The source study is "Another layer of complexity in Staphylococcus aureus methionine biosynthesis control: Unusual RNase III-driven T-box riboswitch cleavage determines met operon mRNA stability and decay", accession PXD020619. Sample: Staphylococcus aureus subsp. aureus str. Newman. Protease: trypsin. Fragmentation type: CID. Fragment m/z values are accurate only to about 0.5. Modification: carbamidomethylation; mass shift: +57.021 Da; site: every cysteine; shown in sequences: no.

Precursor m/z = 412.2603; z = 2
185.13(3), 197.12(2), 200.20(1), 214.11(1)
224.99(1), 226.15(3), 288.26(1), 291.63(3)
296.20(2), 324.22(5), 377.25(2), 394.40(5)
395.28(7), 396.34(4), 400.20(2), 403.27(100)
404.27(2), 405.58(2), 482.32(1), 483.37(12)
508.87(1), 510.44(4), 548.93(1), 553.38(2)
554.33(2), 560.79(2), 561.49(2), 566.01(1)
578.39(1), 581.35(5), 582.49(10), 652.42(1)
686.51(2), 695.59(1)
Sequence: QIVSGIAK[Label:13C(6)15N(2)] (high, 99%)
Modifications: a heavy SILAC label on K8 | Share of listed intensity explained: 70% | Measured neutral mass: 822.506 Da
Interpreted peaks: 226.15 y(2), 324.22 b(3)-NH3, 403.27 precursor-H2O²⁺, 483.37 y(5), 581.35 b(6)-NH3, 582.49 y(6)